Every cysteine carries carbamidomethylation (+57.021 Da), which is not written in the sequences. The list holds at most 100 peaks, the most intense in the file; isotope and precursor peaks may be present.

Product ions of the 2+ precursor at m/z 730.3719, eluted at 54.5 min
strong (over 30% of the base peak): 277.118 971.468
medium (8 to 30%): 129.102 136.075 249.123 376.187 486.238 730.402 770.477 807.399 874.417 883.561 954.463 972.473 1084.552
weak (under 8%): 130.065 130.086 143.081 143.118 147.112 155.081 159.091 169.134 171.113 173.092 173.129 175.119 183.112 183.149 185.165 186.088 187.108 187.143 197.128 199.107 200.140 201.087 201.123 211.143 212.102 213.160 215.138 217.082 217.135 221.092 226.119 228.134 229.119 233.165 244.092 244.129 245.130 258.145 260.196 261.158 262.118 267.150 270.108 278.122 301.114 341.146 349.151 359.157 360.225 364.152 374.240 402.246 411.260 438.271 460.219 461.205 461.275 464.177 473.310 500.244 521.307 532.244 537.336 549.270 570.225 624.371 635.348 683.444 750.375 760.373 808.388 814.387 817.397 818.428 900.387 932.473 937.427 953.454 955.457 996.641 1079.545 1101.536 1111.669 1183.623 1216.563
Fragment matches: 175.119: y1+, 402.246: y3+, 760.373: y6+, 817.397: y7+, 874.417: y8+, 971.468: y9+, 486.238: y9++, 1084.552: y10+, 1183.623: y11+, 277.118: b2+, 376.187: b3+, 500.244: y4-NH3+, 953.454: y9-H2O+, 249.123: a2+, 155.081: internal PG, 183.149: internal LP-CO, 185.165: internal VL-CO, 200.140: internal NL-CO, 201.123: internal EV-CO, 211.143: internal LP, 212.102: internal PGG, 213.160: internal VL, 228.134: internal NL, 229.119: internal EV, 159.091: imm. W, 278.122: b2+ iso1, 972.473: y9+ iso1
Peptide call: FEVLPGGGWDNLR, 99%
Monoisotopic mass: 1458.7256 Da
Error: +2.5 ppm
Intensity explained: 57%

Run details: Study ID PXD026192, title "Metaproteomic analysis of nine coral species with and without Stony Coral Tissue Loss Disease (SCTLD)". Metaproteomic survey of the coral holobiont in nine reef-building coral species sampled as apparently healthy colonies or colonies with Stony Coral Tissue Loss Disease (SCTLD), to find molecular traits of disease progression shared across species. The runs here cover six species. Proteins were cut into peptides with trypsin. The spectra were recorded on Orbitrap Fusion Lumos.